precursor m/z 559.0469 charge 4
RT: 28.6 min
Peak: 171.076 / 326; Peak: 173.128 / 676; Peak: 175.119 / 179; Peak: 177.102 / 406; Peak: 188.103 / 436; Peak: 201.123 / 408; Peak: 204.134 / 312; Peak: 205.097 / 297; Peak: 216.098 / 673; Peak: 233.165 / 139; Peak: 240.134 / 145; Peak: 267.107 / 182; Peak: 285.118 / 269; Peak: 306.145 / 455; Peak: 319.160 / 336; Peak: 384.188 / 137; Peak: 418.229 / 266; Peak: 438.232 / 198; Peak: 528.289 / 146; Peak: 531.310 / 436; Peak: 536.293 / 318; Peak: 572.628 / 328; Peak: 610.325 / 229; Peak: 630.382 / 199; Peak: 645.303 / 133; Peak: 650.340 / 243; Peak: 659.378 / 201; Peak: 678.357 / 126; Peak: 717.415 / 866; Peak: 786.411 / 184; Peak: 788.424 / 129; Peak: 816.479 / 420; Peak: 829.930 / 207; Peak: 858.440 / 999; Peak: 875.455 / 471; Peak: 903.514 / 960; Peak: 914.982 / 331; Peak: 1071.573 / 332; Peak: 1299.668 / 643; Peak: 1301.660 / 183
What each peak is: 173.13: a2 | 175.12: y1 | 177.10: GF-CO internal | 201.12: b2 | 205.10: GF internal | 240.13: b3-H2O | 306.15: TGF internal | 438.23: y7++ | 536.29: y9++ | 572.63: y16+++ | 610.33: y17+++ | 650.34: y11++ | 659.38: y5 | 678.36: y19+++ | 786.41: y14++ | 788.42: y6 | 829.93: y15++ | 858.44: y16++ | 875.46: y7 | 914.98: y17++ | 1071.57: y9 | 1299.67: y11
Match: VTGFLGSGSKPMPVSEKEVQR (prob. 0.99)
Molecular formula: C97H161N27O31S
Calculated mass: 2232.1573 Da
Precursor error: +0.6 ppm
Precursor neutral mass: 2232.158 Da
Probably co-isolated: NTSVSVLVDGK, charge 2, m/z 559.81; its peaks: 204.13: y2 | 216.10: b2 | 319.16: y3 | 418.23: y4 | 531.31: y5 | 630.38: y6 | 717.42: y7 | 816.48: y8 | 903.51: y9

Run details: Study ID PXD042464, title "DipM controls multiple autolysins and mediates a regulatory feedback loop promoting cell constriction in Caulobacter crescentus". The sample originates from Caulobacter vibrioides. The sample: strain: NA1000 derivative; material: cells; extract: anti-FLAG co-immunoprecipitation after formaldehyde crosslinking. The protease here was trypsin. MS instrument: Q Exactive Plus | fragmentation: HCD.